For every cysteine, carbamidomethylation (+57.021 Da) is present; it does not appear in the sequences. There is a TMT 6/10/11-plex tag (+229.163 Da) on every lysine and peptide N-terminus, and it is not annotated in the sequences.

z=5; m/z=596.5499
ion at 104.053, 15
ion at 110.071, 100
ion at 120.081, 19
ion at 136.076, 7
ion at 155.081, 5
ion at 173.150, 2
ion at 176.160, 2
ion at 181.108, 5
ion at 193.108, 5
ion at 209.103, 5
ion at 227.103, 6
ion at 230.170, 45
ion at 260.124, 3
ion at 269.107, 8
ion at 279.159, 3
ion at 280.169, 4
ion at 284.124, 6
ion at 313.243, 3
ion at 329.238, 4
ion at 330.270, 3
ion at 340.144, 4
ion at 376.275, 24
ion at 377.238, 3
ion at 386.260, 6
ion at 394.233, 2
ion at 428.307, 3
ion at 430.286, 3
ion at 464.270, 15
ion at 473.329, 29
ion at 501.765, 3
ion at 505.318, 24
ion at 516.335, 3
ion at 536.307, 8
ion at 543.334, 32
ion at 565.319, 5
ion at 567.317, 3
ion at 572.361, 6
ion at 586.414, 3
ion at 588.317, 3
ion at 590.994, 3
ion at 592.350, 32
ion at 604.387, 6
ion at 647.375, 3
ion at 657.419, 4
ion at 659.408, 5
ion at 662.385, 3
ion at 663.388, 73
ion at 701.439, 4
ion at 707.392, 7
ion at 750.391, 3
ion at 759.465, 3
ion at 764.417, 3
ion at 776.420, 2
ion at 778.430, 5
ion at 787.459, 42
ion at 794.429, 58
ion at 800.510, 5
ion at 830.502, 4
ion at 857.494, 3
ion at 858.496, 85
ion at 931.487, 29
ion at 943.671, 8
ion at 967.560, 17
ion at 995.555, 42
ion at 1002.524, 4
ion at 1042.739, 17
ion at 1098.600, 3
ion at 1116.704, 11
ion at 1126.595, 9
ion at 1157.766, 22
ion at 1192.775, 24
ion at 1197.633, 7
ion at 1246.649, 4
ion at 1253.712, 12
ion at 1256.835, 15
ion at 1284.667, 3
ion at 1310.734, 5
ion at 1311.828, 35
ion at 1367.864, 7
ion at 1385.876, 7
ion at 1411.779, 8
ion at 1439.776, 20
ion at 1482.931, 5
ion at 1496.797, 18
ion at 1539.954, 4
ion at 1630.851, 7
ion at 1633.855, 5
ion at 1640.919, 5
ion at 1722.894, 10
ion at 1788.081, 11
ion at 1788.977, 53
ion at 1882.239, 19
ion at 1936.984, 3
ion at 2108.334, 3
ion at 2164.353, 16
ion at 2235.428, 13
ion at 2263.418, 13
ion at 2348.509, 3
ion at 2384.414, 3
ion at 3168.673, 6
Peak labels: 104.053: Imm-M, 120.081: Imm-F, 230.170: cleaved tag, 284.124: internal-EGP, 376.275: y1, 377.238: b1, 464.270: b2, 473.329: y2, 567.317: a3, 572.361: internal-DVK, 586.414: y3, 659.408: internal-PGFK, 943.671: y4, 1042.739: y5, 1157.766: y6, 1253.712: b7, 1256.835: y7, 1310.734: b8, 1367.864: y8-H2O, 1385.876: y8, 1411.779: a9, 1439.776: b9, 1482.931: y9, 1496.797: b10, 1539.954: y10, 1722.894: b12, 1936.984: b14, 2384.414: y16
Shortlist:
1. FSMPGFKGEGPEVDVKLPK (confidence 99%)
Mods: only the fixed ones
Theoretical neutral mass: 2977.7122 Da
Error: +0.3 ppm
Backbone bonds with an ion: 15 of 18
Taxon: Homo sapiens
Precursor neutral mass: 2977.713 Da
Order not fixed by the main ion series: P4-K7

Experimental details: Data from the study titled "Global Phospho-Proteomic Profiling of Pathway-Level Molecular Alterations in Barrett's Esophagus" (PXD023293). The material is from Homo sapiens. Pilot study mapping proteome and phosphoproteome changes in Barrett's esophagus lesions versus paired adjacent normal squamous tissue and biopsies from non-Barrett's patients. Two cohorts of ten biopsies each (discovery, deeply fractionated; validation, shallow) were TMT-multiplexed, with phosphopeptide enrichment. Conditions of this sample: material: esophageal biopsy; multiplexed: Barrett's esophagus, paired adjacent normal and non-Barrett's control biopsies. Proteins were cut into peptides with trypsin. The instrument used was Q Exactive HF-X. Multiply charged fragments may be listed at their singly charged m/z, since the data were charge-deconvoluted.